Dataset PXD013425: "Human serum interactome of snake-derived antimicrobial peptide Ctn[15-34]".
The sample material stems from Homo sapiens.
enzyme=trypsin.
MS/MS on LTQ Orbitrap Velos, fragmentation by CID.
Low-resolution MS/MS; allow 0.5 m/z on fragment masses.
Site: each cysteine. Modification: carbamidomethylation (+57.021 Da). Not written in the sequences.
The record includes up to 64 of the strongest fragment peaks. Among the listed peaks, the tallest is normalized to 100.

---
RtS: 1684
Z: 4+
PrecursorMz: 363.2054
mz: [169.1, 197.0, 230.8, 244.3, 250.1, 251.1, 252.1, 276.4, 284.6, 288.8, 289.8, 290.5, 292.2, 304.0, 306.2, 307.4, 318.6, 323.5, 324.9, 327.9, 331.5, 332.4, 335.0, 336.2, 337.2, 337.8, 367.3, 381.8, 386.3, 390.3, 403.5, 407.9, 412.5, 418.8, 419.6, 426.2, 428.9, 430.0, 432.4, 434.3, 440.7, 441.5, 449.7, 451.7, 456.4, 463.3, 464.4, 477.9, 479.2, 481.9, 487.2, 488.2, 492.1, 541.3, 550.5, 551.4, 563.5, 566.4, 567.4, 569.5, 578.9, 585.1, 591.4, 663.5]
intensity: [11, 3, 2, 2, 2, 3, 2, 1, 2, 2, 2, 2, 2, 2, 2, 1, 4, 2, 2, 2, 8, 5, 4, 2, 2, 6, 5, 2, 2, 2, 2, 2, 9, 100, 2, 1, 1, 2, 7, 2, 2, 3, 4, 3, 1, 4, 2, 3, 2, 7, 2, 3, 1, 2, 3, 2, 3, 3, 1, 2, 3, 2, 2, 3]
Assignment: PVPGHVTVSICRK (99%)
Modifications: only the fixed ones
Molecular formula: C63H108N20O17S
Calculated monoisotopic mass: 1448.7922 Da
Precursor error: +0.2 ppm
Share of listed intensity explained: 55%
Bond coverage: 8 of 12
From protein: Alpha-2-macroglobulin (A2M, P01023)
Position in protein: 259-271
Interpreted peaks:
* 463.3 = y3
* 663.5 = y5
* 381.8 = y6++
* 432.4 = y7++
* 481.9 = y8++
* 550.5 = y9++
* 578.9 = y10++
* 418.8 = y11+++
* 197.0 = b2
* 488.2 = b5
* 412.5 = y11-H2O+++
* 169.1 = a2